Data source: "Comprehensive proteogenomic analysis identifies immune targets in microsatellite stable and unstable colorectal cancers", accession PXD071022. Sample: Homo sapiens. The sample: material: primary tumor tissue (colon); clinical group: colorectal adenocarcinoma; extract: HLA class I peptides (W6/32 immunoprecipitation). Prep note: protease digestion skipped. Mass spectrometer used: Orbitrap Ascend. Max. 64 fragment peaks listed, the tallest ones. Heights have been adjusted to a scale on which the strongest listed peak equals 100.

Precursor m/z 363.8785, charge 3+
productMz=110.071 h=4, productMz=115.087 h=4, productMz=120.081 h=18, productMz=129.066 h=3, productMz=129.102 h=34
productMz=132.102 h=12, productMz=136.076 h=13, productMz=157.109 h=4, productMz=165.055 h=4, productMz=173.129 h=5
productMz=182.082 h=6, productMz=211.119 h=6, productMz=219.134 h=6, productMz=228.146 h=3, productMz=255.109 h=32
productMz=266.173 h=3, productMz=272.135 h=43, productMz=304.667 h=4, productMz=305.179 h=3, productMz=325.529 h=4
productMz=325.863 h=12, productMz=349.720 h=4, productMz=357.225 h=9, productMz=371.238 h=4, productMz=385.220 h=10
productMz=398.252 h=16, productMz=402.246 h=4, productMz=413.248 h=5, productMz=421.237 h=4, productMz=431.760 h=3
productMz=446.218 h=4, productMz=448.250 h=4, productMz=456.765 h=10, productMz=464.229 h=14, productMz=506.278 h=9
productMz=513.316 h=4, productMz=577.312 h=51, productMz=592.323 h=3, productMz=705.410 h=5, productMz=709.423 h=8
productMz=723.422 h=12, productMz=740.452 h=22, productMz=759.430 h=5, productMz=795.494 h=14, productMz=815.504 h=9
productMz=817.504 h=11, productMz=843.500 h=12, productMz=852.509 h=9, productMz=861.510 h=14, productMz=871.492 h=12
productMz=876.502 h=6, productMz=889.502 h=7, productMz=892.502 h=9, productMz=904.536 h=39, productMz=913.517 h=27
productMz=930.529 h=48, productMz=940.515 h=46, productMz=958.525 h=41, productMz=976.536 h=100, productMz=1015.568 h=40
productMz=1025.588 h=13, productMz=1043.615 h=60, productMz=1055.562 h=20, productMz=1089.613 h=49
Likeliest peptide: DRIKARMSL
Confidence: very high
PTMs: none
Elemental formula: C45H84N16O13S
Theoretical neutral mass: 1088.6124 Da
Matched intensity: 42%
Protein's organism: Homo sapiens
Peak annotations: y(1) = 132.10 | y(2) = 219.13 | y(4) = 506.28 | y(5) = 577.31 | y(6) = 705.41 | b(2) = 272.14 | b(3) = 385.22 | b(4) = 513.32 | b(6) = 740.45 | b(7) = 871.49 | b(8) = 958.53 | b(2)-NH3 = 255.11 | b(6)-NH3 = 723.42 | b(8)-H2O = 940.52 | a(3) = 357.23 | a(7) = 843.50 | a(8) = 930.53 | precursor = 1089.61 | int(ARMS) = 446.22